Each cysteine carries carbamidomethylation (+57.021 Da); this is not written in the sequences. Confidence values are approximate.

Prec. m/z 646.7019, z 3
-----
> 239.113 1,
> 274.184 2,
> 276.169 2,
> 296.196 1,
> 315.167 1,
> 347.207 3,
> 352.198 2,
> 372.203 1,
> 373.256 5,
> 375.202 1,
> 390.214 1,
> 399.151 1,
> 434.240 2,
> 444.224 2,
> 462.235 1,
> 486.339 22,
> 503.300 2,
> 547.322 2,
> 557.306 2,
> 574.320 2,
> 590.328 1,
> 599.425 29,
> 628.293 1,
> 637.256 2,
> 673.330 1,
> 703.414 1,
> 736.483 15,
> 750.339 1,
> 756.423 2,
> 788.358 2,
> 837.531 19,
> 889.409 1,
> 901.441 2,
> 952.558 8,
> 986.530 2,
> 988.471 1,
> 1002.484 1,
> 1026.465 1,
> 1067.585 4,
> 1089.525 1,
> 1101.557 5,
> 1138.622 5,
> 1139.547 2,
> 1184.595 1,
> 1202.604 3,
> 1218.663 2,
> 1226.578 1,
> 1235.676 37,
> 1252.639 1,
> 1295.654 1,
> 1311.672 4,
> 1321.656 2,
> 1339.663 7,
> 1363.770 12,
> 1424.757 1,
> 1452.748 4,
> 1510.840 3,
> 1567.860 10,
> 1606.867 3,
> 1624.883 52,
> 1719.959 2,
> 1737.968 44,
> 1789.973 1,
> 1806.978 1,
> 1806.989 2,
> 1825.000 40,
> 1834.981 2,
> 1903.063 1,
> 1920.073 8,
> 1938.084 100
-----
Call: LSIGGFKPADDTHLLVVR
Estimated confidence: very likely
Close rivals: none close
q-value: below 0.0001 | Observed mass: 1937.084 Da
Fragment ions: 239.113 -> int. TH; 274.184 -> y2; 276.169 -> int. FK; 296.196 -> b3-H2O; 315.167 -> int. SIGG; 352.198 -> int. THL; 373.256 -> y3; 375.202 -> int. IGGF; 390.214 -> int. GGFK; 399.151 -> int. PADD; 486.339 -> y4; 557.306 -> b6-H2O; 599.425 -> y5; 637.256 -> int. PADDTH; 703.414 -> b7; 736.483 -> y6; 837.531 -> y7; 952.558 -> y8; 986.530 -> b10; 1067.585 -> y9; 1101.557 -> b11; 1138.622 -> y10; 1184.595 -> b12-H2O; 1202.604 -> b12; 1235.676 -> y11; 1311.672 -> a13; 1321.656 -> b13-H2O; 1339.663 -> b13; 1363.770 -> y12; 1424.757 -> a14; 1452.748 -> b14; 1510.840 -> y13; 1567.860 -> y14; 1606.867 -> y15-H2O; 1624.883 -> y15; 1719.959 -> y16-H2O; 1737.968 -> y16; 1806.989 -> y17-H2O; 1825.000 -> y17; 1938.084 -> precursor

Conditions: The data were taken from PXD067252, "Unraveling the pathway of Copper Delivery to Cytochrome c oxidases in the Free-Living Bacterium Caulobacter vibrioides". Biological source: Caulobacter vibrioides NA1000. The sample: strain: NA1000; material: whole cells. The peptides result from digestion with trypsin. The mass spectrometer was timsTOF Pro.